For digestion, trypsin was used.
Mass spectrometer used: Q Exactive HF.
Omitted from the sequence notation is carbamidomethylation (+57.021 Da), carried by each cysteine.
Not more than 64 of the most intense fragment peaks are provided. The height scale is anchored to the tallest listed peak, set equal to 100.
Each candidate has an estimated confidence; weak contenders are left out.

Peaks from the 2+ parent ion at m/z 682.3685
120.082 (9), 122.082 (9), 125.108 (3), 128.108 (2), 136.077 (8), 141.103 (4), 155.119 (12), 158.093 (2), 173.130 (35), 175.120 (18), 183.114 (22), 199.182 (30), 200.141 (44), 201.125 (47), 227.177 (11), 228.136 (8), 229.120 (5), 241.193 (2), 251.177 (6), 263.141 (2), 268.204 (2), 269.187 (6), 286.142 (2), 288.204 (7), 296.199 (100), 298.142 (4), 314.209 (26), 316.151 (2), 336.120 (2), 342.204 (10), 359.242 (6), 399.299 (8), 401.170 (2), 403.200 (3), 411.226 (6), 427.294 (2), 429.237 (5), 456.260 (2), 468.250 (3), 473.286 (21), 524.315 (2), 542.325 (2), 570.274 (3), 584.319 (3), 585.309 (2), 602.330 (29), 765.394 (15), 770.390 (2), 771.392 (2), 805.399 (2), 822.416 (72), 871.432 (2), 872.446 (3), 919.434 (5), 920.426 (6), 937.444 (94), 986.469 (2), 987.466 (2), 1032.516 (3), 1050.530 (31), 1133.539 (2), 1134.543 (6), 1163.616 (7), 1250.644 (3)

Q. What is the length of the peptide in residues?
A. Residue count: 12.

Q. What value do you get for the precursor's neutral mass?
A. 1362.722 Da, obtained as 2 × (m/z − 1.00728).

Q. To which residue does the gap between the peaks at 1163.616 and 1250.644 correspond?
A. Observed 87.028, residue mass 87.032, matched to serine (S).

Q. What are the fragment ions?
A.
| m/z | ion |
|---|---|
| 296.199 | b3-H2O+ |
| 937.444 | y8+ |
| 822.416 | y7+ |
| 201.125 | b2+ |
| 173.130 | a2+ |
| 1050.530 | y9+ |
| 199.182 | internal-LL-CO |
| 602.330 | y5+ |
| 314.209 | b3+ |
| 183.114 | b2-H2O+ |
| 473.286 | y4+ |
| 175.120 | y1+ |
| 765.394 | y6+ |
| 227.177 | internal-LL |
| 342.204 | internal-LLD |
| 399.299 | a4+ |
| 136.077 | imm Y |
| 288.204 | y2+ |
| 1163.616 | y10+ |
| 359.242 | y3+ |
| 229.120 | internal-LD |
| 919.434 | y8-H2O+ |
| 429.237 | internal-SLLD |
| 1032.516 | y9-H2O+ |
| 1250.644 | y11+ |
| 403.200 | y7-NH3++ |
| 584.319 | y5-H2O+ |
| 456.260 | y4-NH3+ |
| 427.294 | b4+ |
| 542.325 | b5+ |
| 158.093 | y1-NH3+ |
| 336.120 | internal-DGY |
| 286.142 | internal-LDG |
| 524.315 | b5-H2O+ |

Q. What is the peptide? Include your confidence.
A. LSLLDGYENALR
Reliability: very high, 99%

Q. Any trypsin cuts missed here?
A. Missed cleavages: none.

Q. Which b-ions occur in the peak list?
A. b2, b3, b4 and b5.

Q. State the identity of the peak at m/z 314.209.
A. m/z 314.209 is labelled b3+, which refers to the first 3 residues (LSL), charge 1+.